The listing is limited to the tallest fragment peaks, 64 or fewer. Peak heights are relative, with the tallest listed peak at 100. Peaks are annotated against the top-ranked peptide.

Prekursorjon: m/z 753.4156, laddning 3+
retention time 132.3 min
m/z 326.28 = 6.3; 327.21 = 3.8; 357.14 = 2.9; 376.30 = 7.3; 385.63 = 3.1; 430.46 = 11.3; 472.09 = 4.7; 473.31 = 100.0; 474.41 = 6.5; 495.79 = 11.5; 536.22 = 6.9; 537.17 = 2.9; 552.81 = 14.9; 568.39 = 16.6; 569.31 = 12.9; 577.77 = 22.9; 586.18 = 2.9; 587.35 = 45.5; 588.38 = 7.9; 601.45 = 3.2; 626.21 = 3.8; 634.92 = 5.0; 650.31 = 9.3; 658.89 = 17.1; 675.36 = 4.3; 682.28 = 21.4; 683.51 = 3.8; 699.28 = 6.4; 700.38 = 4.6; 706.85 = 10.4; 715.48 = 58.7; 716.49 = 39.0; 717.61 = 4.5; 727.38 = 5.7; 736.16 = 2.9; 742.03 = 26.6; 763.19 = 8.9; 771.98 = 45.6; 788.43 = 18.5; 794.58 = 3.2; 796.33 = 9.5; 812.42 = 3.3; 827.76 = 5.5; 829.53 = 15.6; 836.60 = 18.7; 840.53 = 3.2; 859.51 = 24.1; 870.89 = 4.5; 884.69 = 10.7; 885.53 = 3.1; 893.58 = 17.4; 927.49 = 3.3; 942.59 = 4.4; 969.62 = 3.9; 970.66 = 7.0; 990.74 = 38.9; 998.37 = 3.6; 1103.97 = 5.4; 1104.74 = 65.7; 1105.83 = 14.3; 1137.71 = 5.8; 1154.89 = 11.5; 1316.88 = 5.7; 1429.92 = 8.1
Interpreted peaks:
- 376.30: y1+ +K[+229.1629]
- 473.31: y2+ +P
- 587.35: y3+ +N
- 716.49: y4+ +E
- 829.53: y5+ +L
- 942.59: y6+ +L
- 577.77: y8++ +PD
- 634.92: y9++ +N
- 736.16: y11++ +AM
- 588.38: b3+ +[+229.1629]-QVM
- 675.36: b4+ +S
- 788.43: b5+ +L
- 859.51: b6+ +A
- 430.46: b6++
- 990.74: b7+ +M
- 495.79: b7++
- 1104.74: b8+ +N
- 552.81: b8++
- 601.45: b9++ +P
- 658.89: b10++ +D
- 715.48: b11++ +L
- 771.98: b12++ +L
- 836.60: b13++ +E
- 893.58: b14++ +N
- 812.42: y5-NH3+
- 1137.71: y8-NH3+
- 763.19: b12-H2O++
- 884.69: b14-H2O++
- 650.31: b10-H2O++ or b10-NH3++
- 706.85: b11-H2O++ or b11-NH3++
- 474.41: y2+ iso1
- 717.61: y4+ iso1
- 1105.83: b8+ iso1
Rank 1: [+229.1629]-QVMSLAMNPDLLENPK[+229.1629]
Probability correct: 0.99
Runners-up: none
Chemical formula: C93[13C]8H170N22[15N]2O29S2
Error: +1.5 ppm
Backbone bonds with an ion: 13 of 15
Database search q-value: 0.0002
Protein match: Alanine transaminase (PAPYR_3344, A0ABQ8UMD4)
Residues: 70-85
Organism: Paratrimastix pyriformis
Order taken from the database: Q1-M3

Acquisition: Taxonomy: Paratrimastix pyriformis. Conditions of this sample: material: cells; tmt channels: differential centrifugation subcellular fractions (LOPIT). Cleaved with trypsin. The measurements used Orbitrap Fusion as the mass spectrometer and CID for fragmentation. MS2 resolution: low (0.5 m/z tolerance).